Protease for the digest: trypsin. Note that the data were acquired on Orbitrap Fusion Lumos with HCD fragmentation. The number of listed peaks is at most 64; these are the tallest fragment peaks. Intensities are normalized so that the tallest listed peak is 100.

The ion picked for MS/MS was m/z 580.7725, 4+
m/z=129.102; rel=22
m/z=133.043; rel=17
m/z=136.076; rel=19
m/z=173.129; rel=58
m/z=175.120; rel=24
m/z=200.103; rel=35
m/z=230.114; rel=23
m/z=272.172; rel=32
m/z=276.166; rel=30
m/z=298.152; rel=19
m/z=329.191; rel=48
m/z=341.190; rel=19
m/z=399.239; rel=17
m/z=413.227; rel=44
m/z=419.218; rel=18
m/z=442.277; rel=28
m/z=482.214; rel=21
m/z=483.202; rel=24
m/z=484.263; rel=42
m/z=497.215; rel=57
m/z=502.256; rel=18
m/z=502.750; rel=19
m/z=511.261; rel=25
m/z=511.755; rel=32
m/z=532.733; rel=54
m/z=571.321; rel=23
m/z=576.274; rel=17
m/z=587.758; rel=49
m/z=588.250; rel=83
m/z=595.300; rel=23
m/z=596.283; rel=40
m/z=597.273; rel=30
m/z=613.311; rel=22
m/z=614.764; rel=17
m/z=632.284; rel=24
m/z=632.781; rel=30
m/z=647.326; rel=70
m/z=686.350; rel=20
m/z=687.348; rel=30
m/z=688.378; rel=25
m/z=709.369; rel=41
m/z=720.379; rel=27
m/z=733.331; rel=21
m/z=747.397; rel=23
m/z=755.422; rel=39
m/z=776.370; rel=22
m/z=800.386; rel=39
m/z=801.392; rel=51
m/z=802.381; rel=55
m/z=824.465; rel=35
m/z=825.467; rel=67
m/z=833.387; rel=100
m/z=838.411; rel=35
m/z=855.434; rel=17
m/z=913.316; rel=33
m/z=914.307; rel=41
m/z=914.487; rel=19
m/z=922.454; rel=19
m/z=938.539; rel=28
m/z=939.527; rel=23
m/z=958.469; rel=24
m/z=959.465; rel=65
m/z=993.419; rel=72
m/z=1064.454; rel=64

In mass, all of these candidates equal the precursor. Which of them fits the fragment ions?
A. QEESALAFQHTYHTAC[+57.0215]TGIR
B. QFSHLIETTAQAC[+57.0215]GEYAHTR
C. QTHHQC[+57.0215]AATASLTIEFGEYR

Choice B, QFSHLIETTAQAC[+57.0215]GEYAHTR. Matched b and y fragment ions: 1 for A, 15 for B and 3 for C.

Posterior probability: 0.99
Annotation: imm. C(cam) at 133.043, imm. Y at 136.076, y1 at 175.120, internal-AQ at 200.103, y2 at 276.166, b5-H2O²⁺ at 298.152, y3 at 413.227, b7-H2O²⁺ at 419.218, b4-H2O at 482.214, b4-NH3 at 483.202, y4 at 484.263, y8²⁺ at 497.215, y9²⁺ at 532.733, precursor-H2O⁴⁺ at 576.274, y10-H2O²⁺ at 587.758, y10-NH3²⁺ at 588.250, b5-H2O at 595.300, b5-NH3 at 596.283, b5 at 613.311, y11²⁺ at 632.284, y11²⁺ 13C at 632.781, y5 at 647.326, b6-NH3 at 709.369, y13²⁺ at 733.331, y6 at 776.370, y7 at 833.387, b7-NH3 at 838.411, b7 at 855.434, y8 at 993.419, y9 at 1064.454
Apparently also in the isolation window: TQLREPVLNDELPGR (3+), giving b2 at 230.114, y3 at 329.191, y4 at 442.277, y5 at 571.321, y6 at 686.350, y7 at 800.386, b7 at 824.465